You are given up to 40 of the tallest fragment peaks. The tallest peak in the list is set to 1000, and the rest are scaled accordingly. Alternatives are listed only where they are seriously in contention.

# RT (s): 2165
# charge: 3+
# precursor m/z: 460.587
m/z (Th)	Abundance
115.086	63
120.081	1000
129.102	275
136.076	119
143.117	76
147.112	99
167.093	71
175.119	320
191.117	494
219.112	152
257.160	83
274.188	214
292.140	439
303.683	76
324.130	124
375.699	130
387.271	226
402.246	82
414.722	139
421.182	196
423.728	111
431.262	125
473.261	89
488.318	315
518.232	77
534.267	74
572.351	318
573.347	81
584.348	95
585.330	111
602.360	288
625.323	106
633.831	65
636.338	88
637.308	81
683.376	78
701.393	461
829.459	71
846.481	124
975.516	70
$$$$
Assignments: 120.081 immonium F; 175.119 y1; 257.160 y2-NH3; 274.188 y2; 292.140 PH[Carbamidomethyl] internal; 324.130 H[Carbamidomethyl]E internal; 387.271 y3; 421.182 PH[Carbamidomethyl]E internal; 488.318 y4; 518.232 PH[Carbamidomethyl]EP internal; 534.267 b4; 584.348 y5-H2O; 585.330 y5-NH3; 602.360 y5; 625.323 y10-NH3(2+); 633.831 y10(2+); 829.459 y7-NH3; 846.481 y7; 975.516 y8
Proposed peptides:
1) IPH[Carbamidomethyl]EPFNTLVR, 0.55
2) IPHE[Carbamidomethyl]PFNTLVR, 0.10
3) [Carbamidomethyl]-IPHEPFNTLVR, 0.05
These differ only in where the modification sits.

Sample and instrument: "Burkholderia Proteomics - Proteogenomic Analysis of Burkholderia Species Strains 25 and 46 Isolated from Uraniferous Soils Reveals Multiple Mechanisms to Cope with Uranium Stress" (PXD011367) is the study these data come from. Species: Burkholderia sp. H5.7(2011). Conditions of this sample: strain: SRS-46; genome: SAMN08567954; material: cells; treatment: uranyl nitrate; dose: 1000 µM uranium; time: 1 day; medium: 4 M medium with 0.04% yeast extract. Protein digestion was performed with trypsin. Acquired on Q Exactive.